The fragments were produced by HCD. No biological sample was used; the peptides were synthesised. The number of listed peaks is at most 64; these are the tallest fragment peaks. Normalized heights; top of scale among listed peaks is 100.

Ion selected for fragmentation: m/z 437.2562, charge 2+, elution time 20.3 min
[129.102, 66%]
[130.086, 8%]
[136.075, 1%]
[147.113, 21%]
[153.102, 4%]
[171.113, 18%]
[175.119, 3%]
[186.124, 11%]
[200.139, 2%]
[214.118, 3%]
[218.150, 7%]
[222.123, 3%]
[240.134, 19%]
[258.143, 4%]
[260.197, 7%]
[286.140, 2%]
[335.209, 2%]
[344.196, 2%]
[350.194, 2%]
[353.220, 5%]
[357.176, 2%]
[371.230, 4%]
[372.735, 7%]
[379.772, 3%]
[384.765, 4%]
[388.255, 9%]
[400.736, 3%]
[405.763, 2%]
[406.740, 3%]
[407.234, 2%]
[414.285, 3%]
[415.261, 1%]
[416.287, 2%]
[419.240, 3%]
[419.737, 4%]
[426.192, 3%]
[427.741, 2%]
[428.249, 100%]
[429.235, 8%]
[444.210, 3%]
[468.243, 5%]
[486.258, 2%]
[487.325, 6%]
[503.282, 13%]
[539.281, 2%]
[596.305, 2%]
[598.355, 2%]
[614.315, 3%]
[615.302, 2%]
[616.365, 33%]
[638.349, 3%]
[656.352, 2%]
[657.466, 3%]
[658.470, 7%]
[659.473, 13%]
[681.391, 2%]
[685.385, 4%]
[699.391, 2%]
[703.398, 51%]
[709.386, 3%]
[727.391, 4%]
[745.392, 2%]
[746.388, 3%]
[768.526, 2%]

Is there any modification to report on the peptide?
No.

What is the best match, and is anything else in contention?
{"EKLDGLAK": 0.99}

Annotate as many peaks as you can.
y1 at 147.113, y2 at 218.150, y4 at 388.255, y5 at 503.282, y6 at 616.365, y7++ at 372.735, b2 at 258.143, b3 at 371.230, b4 at 486.258, b6 at 656.352, b7 at 727.391, y1-H2O at 129.102, y1-NH3 at 130.086, y2-H2O at 200.139, y6-H2O at 598.355, b2-H2O at 240.134, b3-H2O at 353.220, b4-H2O at 468.243, b6-H2O at 638.349, b7-H2O at 709.386, precursor-H2O++ at 428.249, int GL at 171.113, int LDG at 286.140, int DGLA at 357.176

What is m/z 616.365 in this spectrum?
m/z 616.365 is identified as y6, representing the last 6 residues (LDGLAK), charge 1+.

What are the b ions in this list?
b2, b3, b4, b6 and b7.

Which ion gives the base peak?
The ion precursor-H2O++ accounts for m/z 428.249: the whole peptide after loss of water.